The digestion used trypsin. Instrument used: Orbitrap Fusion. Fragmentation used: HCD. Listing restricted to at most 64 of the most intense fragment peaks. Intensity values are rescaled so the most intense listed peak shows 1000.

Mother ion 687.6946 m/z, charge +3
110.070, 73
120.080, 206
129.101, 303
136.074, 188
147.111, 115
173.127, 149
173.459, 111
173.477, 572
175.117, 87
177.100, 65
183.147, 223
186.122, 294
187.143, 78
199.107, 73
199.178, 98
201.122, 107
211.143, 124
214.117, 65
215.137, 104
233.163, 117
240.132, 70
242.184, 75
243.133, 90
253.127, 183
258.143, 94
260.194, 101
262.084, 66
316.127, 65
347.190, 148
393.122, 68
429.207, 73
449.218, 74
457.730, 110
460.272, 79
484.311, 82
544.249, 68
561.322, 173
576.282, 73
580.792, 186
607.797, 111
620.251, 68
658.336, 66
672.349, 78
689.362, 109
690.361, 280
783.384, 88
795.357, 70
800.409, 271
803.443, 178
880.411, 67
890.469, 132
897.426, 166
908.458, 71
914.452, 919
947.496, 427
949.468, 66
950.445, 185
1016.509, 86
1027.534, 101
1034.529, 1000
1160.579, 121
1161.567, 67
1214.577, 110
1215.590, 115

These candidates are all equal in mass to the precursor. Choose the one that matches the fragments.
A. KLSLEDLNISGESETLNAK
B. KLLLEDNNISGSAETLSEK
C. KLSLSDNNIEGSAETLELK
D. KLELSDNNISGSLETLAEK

Result: D, KLELSDNNISGSLETLAEK.

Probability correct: 99%
Ion assignments:
ion	m/z
y1-H2O	129.101
y1	147.111
LS-CO internal	173.127
TL-CO internal	187.143
LS internal	201.122
TL internal	215.137
b2	242.184
LE internal	243.133
y2-H2O	258.143
y3	347.190
NNIS internal	429.207
b8-NH3(2+)	449.218
b8(2+)	457.730
y4	460.272
b4	484.311
y5	561.322
y6-H2O	672.349
y6	690.361
b7-NH3	783.384
b7	800.409
y7	803.443
y8	890.469
b8-NH3	897.426
b8	914.452
y9	947.496
b18-NH3(2+)	949.468
y10-H2O	1016.509
b9	1027.534
y10	1034.529